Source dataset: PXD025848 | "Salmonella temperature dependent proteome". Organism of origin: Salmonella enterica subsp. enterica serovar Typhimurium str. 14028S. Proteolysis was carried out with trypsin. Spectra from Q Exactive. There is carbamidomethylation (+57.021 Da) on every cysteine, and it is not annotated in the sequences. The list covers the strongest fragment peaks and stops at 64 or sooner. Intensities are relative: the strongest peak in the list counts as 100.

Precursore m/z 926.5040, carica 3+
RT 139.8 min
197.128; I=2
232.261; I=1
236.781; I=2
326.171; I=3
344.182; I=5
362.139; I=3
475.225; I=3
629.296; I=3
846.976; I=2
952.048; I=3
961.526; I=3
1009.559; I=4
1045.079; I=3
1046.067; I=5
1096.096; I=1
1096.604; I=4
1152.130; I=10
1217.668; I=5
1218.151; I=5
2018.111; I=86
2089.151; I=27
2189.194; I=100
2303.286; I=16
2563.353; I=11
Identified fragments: 846.98 (y15++), 2018.11 (y18 +PVE), 1009.56 (y18++), 2089.15 (y19 +A), 1045.08 (y19++), 2303.29 (y21 +IT), 1152.13 (y21++), 1217.67 (y22++ +M), 2563.35 (y23 +E), 344.18 (b3 +LTE), 475.23 (b4 +M), 197.13 (b2-H2O), 326.17 (b3-H2O), 362.14 (TEM internal)
Possible peptides:
- LTEMITAPVEALGYELVGIEFIRGR (0.90)
Chemical formula: C126H205N31O37S
Theoretical neutral mass: 2776.4833 Da
Precursor mass error: +2.5 ppm
Matched intensity: 59%
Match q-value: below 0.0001
Precursor neutral mass: 2776.490 Da
Order not shown by the fragments: L1-T2, I5-T6, P8-E10, A11-R25